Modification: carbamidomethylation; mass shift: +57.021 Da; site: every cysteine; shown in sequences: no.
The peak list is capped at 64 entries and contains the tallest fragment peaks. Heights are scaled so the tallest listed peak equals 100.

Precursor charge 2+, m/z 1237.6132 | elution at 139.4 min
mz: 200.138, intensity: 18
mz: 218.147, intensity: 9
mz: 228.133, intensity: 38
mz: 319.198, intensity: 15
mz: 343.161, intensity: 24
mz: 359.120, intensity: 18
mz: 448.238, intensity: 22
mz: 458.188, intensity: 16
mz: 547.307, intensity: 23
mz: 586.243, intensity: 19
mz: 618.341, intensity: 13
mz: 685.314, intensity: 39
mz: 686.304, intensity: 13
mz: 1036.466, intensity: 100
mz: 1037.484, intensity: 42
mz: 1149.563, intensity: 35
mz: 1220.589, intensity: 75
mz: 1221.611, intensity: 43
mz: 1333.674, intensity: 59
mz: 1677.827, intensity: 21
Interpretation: NLDQDVLDEVIAISSDEAVETAK
Certainty: very high
Modifications: none; Theoretical neutral mass: 2473.2072 Da; Error: +1.9 ppm; Explained intensity: 82%; Cleavages seen: 13 of 22; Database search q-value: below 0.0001; Measured neutral mass: 2473.212 Da; Residues whose order the peaks leave open: N1-L2, Q4-D5, L7-V10, S14-E17, A22-K23
Fragment assignments:
ion	m/z
a2	200.138
y2	218.147
b2	228.133
y3	319.198
b3	343.161
internal DQD	359.120
y4	448.238
internal DQDV	458.188
y5	547.307
b5	586.243
y6	618.341
b6	685.314
y10	1036.466
y11	1149.563
y12	1220.589
y13	1333.674

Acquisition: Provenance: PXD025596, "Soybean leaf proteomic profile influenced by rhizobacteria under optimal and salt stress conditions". Organism(s): Glycine max. Soybean seeds were inoculated with the rhizobacteria Rhizobium sp. SL42, Hydrogenophaga sp. SL48, or both, with or without Bradyrhizobium japonicum, and grown under optimal or 150 mM NaCl conditions. Leaf proteomes were compared between inoculated and control plants to study growth promotion and salt stress responses. Sample details: material: leaf; setting: growth chamber, vermiculite; time: 28 days after planting. The digesting enzyme was trypsin. Which instrument? Q Exactive HF.